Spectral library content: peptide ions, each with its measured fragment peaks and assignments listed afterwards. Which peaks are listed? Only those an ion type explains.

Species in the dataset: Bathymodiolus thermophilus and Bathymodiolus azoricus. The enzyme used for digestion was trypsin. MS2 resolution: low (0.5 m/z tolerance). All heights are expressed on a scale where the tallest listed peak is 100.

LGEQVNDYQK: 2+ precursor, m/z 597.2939
258.21	10	y2-NH3
275.34	6	y2
300.19	9	b3
428.31	16	b4
438.33	45	y3
439.40	6	y3 iso1
512.50	8	y8^2
527.41	25	b5
528.42	5	b5 iso1
540.91	15	y9^2
553.39	22	y4
588.38	60	parent-H2O^2
589.13	49	parent-NH3^2
650.22	8	y5-NH3
667.34	100	y5
668.47	16	y5 iso1
756.30	22	b7
757.35	9	b7 iso1
766.40	46	y6
767.42	15	y6 iso1
877.46	10	y7-NH3
878.54	5	y7-NH3 iso1
894.46	27	y7
895.54	13	y7 iso1
902.49	6	b8-NH3
1023.51	6	y8
1030.47	8	b9-NH3
1047.36	18	b9
1080.49	11	y9
1081.59	7	y9 iso1
Assignment confidence: 99%

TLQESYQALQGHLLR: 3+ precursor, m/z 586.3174
187.14	5	a2
215.24	4	b2
472.34	2	b4
515.15	25	y13^3
559.31	3	b5
643.65	9	y11^2
708.13	24	y12^2
772.14	100	y13^2
Assignment confidence: 99%

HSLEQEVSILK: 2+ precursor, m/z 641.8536
225.22	3	b2
559.45	3	y5
633.07	100	parent-H2O^2
724.44	2	b6
945.48	3	y8
946.61	1	y8 iso1
1005.42	2	b9-H2O
1023.47	4	b9
1058.54	9	y9
1059.63	3	y9 iso1
1136.52	3	b10
1137.63	1	b10 iso1
1145.64	5	y10
1146.65	2	y10 iso1
Assignment confidence: 99%